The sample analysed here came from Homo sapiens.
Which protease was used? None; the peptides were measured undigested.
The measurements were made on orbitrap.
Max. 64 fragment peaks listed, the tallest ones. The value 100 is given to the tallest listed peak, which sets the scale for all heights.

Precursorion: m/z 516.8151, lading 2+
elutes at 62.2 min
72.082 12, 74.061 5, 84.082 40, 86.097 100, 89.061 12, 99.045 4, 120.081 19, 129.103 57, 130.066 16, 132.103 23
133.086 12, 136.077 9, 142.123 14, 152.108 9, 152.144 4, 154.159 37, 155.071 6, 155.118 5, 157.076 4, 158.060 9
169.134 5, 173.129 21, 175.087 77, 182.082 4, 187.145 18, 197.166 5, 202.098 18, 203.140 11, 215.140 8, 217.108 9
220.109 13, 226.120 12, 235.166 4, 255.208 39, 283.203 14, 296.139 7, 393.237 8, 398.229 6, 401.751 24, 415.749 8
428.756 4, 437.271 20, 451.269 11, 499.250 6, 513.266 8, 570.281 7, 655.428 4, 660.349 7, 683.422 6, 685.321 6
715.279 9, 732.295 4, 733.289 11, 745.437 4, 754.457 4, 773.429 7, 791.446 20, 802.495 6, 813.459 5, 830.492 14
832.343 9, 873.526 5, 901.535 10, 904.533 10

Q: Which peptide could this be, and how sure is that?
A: KLVRDAFAL (very high)

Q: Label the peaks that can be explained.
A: immonium V 72.08 | immonium K-NH3 84.08 | immonium L/I 86.10 | immonium F 120.08 | y1 132.10 | y2 203.14 | b7++ 415.75 | b8++ 451.27 | a6 655.43 | b6 683.42 | y7-H2O 773.43 | y7 791.45 | a7 802.50 | b7-NH3 813.46 | b7 830.49 | b8 901.54 | y8 904.53

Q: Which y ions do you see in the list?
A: y1, y2, y7 and y8.